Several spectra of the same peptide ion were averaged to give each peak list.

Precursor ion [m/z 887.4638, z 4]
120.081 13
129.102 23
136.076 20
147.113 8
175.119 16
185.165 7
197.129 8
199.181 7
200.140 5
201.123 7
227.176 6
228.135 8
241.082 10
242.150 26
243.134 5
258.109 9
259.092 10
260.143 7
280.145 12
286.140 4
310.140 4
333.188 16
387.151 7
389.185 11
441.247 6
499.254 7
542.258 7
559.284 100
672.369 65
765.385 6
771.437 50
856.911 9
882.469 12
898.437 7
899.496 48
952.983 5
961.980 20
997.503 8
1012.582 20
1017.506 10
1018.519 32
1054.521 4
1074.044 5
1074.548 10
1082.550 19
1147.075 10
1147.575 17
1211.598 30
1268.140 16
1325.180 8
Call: MKEPPDTVVLGC(+57.02)THFPLLQEELLQVLPEGTR (confidence 99%)
Chemical formula: C158H256N40O48S2
Monoisotopic mass: 3545.8262 Da
Species: Escherichia coli
Order not shown by the fragments: M1-K2, P4-V8, L10-F15, P16-L17, P27-E28, G29-T30
Explained peaks: 120.081 is imm(F) | 175.119 is y1 | 199.181 is internal LL-CO | 200.140 is internal QV-CO | 201.123 is internal TV | 227.176 is internal LL | 228.135 is internal QV | 241.082 is internal EE-H2O | 242.150 is internal LQ | 243.134 is internal EL | 258.109 is internal QE | 259.092 is internal EE | 260.143 is b2 | 280.145 is y5 2+ | 310.140 is internal PPD | 333.188 is y3 | 387.151 is internal QEE | 389.185 is b3 | 441.247 is y8-H2O 2+ | 499.254 is b9 2+ | 542.258 is y5-NH3 | 559.284 is y5 | 672.369 is y6 | 771.437 is y7 | 856.911 is b15 2+ | 882.469 is y8-NH3 | 898.437 is b8 | 899.496 is y8 | 952.983 is b17-H2O 2+ | 961.980 is b17 2+ | 997.503 is b9 | 1012.582 is y9 | 1018.519 is b18 2+ | 1074.044 is b19-NH3 2+ | 1074.548 is b19-NH3 2+ isotope | 1082.550 is b19 2+ | 1147.075 is b20 2+ | 1147.575 is b20 2+ isotope | 1211.598 is b21 2+ | 1268.140 is b22 2+

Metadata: Taxon: Escherichia coli. MS/MS fragmentation: HCD.